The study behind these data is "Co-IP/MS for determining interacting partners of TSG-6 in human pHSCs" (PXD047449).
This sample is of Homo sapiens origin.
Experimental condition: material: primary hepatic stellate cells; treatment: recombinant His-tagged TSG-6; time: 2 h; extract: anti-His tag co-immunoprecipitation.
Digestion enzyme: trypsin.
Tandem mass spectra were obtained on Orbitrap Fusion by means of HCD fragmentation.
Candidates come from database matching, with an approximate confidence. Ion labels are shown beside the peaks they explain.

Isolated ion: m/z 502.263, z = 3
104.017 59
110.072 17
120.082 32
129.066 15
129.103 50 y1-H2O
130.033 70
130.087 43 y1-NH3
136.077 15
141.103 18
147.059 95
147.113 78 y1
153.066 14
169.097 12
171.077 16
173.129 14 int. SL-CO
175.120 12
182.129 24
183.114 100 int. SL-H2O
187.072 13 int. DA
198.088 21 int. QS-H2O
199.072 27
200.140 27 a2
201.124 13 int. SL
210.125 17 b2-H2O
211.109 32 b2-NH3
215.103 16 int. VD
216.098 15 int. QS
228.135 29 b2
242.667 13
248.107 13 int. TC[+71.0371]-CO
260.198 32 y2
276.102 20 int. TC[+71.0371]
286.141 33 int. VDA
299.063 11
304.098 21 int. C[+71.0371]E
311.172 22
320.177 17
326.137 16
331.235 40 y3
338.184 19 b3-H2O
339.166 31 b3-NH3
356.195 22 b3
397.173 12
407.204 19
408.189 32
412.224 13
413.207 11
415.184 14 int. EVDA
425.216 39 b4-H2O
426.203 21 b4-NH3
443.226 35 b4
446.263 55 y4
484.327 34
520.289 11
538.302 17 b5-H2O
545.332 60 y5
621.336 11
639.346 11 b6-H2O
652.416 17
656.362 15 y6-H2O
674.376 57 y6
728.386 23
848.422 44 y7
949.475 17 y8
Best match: QVQSLTC[+71.0371]EVDALK
Match confidence: 99%
Could also be: none
PTMs: propionamide on C7; Share of listed intensity explained: 61%; Cleavages seen: 11 of 12; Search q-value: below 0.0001; Protein: Vimentin (VIM, P08670); Location: 322-334; Taxon: Homo sapiens; Neutral mass: 1503.767 Da; Order not shown by the fragments: Q1-V2